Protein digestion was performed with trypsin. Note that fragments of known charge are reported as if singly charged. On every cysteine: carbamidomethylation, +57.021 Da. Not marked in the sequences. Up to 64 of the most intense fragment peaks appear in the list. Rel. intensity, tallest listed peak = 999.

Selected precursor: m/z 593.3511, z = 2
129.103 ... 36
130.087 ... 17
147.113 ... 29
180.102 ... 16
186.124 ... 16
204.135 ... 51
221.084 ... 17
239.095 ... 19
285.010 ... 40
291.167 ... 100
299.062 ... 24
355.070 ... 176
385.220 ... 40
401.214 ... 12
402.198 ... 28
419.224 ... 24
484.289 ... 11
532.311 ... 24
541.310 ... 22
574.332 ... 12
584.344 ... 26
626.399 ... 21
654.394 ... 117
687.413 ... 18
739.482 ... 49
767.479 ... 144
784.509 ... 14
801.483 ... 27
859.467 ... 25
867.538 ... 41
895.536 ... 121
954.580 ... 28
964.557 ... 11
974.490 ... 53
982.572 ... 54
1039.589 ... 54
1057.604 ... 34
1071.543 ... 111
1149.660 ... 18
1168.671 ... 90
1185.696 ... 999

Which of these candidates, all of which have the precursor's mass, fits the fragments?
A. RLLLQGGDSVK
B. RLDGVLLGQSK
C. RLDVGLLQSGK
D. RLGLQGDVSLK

The answer is C. Matched b and y fragment ions: 2 for A, 9 for B, 14 for C and 2 for D.

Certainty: high
Fragment annotation: 147.113 [y(1)], 204.135 [y(2)], 291.167 [y(3)], 419.224 [y(4)], 532.311 [y(5)], 801.483 [y(8)], 385.220 [b(3)], 484.289 [b(4)], 541.310 [b(5)], 654.394 [b(6)], 767.479 [b(7)], 895.536 [b(8)], 982.572 [b(9)], 1039.589 [b(10)], 129.103 [y(1)-H2O], 130.087 [y(1)-NH3], 186.124 [y(2)-H2O], 401.214 [y(4)-H2O], 402.198 [y(4)-NH3], 964.557 [b(9)-H2O], 626.399 [a(6)], 739.482 [a(7)], 867.538 [a(8)], 954.580 [a(9)], 584.344 [precursor-H2O++], 1185.696 [precursor]